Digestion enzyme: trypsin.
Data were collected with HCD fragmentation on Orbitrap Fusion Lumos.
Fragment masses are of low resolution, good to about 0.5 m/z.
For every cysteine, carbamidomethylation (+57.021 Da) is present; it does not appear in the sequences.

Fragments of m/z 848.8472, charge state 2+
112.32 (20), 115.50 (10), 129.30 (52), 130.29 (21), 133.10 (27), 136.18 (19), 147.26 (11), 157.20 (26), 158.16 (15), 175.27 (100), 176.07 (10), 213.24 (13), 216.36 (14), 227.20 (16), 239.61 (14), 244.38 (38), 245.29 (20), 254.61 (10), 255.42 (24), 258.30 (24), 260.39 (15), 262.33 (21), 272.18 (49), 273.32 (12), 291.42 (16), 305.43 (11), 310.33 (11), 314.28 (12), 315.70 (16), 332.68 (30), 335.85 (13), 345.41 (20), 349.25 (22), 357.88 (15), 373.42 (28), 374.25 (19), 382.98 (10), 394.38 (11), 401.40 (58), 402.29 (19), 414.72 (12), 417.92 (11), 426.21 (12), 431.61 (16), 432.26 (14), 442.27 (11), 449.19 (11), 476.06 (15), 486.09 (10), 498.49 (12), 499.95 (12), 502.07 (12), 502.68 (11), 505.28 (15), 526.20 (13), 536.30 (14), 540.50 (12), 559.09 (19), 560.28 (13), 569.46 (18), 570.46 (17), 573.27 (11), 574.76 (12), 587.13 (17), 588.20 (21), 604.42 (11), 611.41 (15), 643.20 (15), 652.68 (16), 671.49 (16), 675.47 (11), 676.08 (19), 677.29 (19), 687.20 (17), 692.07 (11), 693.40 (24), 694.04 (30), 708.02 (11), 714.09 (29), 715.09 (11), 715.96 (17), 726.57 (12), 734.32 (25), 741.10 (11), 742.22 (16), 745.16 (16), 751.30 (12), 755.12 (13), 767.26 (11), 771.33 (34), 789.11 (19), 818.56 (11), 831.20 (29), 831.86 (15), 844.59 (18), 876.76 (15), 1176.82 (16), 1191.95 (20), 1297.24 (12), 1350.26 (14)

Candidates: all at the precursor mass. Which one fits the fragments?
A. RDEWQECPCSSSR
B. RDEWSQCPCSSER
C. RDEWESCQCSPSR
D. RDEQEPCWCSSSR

It is A, RDEWQECPCSSSR.

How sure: almost certain
What each peak is: [(175.27, "y1 +R"), (262.33, "y2 +S"), (349.25, "y3 +S"), (693.40, "y6 +PCS"), (272.18, "b2 +RD"), (401.40, "b3 +E"), (844.59, "b6 +WQE"), (157.20, "y1-H2O"), (569.46, "b4-H2O"), (129.30, "a1"), (244.38, "a2"), (373.42, "a3"), (402.29, "b3 iso1")]